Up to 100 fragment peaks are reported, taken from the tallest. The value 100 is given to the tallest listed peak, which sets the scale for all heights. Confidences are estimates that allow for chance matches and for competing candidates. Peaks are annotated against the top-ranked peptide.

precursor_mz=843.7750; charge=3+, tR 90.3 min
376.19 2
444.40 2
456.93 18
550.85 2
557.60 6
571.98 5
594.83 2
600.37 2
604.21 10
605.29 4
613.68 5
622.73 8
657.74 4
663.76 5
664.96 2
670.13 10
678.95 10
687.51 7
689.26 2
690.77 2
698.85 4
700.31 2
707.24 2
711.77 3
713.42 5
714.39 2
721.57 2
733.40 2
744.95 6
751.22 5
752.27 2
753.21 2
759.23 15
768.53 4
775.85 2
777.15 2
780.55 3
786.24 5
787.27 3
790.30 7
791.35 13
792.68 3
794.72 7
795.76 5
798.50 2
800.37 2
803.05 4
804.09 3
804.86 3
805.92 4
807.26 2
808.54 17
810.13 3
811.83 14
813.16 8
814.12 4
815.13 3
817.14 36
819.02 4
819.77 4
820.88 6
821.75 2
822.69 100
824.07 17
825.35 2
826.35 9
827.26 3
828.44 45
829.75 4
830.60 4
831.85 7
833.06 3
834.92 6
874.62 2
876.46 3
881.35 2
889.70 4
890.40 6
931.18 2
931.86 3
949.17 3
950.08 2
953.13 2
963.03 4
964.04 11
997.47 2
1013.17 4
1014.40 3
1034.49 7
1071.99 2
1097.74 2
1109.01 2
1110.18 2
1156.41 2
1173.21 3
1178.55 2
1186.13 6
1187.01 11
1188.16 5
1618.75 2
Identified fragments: {"y6": 604.21, "y7": 751.22, "b4²⁺": 456.93, "b7²⁺": 622.73, "b8²⁺": 678.95, "b3-NH3": 780.55, "b8-H2O²⁺": 670.13, "b9²⁺ or y13²⁺": 759.23, "y6 M+1": 605.29, "y7 M+1": 752.27}
Putative peptide: (tmt)-K(tmt)IPDTETLC(cam)YVM(ox)PSSSAR, probability 98%
Molecular formula: C103[13C]8H183N25[15N]2O35S2
Monoisotopic mass: 2528.3020 Da
Precursor error: +0.4 ppm
Backbone bonds with an ion: 5 of 17
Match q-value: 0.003
Source protein: G/T mismatch-specific thymine DNA glycosylase (TDG, Q13569)
Organism: Homo sapiens
Stretches of unproven order: K1-D4, T5-T7, C9-V11, P13-R18

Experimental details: Sample source (organism): Homo sapiens. Sample conditions: run type: fraction series; material: hiPSC-derived pancreatic endocrine cells and adult pancreatic islets (mixed in TMT pool); extract: basic pH reversed-phase peptide fraction. Enzyme: trypsin. Spectra from Orbitrap Fusion, fragmentation method CID. MS2 resolution: low (0.5 m/z tolerance).